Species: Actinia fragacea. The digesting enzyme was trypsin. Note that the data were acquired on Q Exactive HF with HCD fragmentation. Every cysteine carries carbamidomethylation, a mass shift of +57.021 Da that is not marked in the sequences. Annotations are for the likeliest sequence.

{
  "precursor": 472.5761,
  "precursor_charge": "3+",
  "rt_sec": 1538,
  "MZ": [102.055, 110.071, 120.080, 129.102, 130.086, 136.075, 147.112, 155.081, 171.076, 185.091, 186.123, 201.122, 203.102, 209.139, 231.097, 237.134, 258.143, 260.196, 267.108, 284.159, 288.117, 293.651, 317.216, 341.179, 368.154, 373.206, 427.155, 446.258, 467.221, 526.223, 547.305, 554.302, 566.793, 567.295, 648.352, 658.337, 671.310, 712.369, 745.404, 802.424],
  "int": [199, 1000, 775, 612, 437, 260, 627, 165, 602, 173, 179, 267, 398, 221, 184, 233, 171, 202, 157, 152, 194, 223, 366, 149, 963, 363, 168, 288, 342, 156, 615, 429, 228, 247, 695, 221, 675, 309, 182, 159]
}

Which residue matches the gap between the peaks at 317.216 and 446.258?
gap=129.042; residue=glutamate (E); residue mass=129.043

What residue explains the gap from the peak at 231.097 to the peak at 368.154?
The residue mass of histidine (H) is 137.059, which matches the gap of 137.057.

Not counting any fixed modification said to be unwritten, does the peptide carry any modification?
None.

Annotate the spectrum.
147.112 y_1 | 260.196 y_2 | 317.216 y_3 | 446.258 y_4 | 547.305 y_5 | 648.352 y_6 | 745.404 y_7 | 373.206 y_7^2 | 802.424 y_8 | 231.097 b_2 | 368.154 b_3 | 467.221 b_4 | 671.310 b_6 | 129.102 y_1-18 | 130.086 y_1-17 | 203.102 a_2 | 155.081 internal GP | 209.139 internal HV-28 | 237.134 internal HV | 267.108 internal EH | 288.117 internal TEG | 102.055 imm. E | 110.071 imm. H | 120.080 imm. F

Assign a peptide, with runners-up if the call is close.
TEHVFGPTTEGIK (99%)

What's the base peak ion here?
The identity of the m/z 110.071 peak is imm. H: the immonium ion of histidine.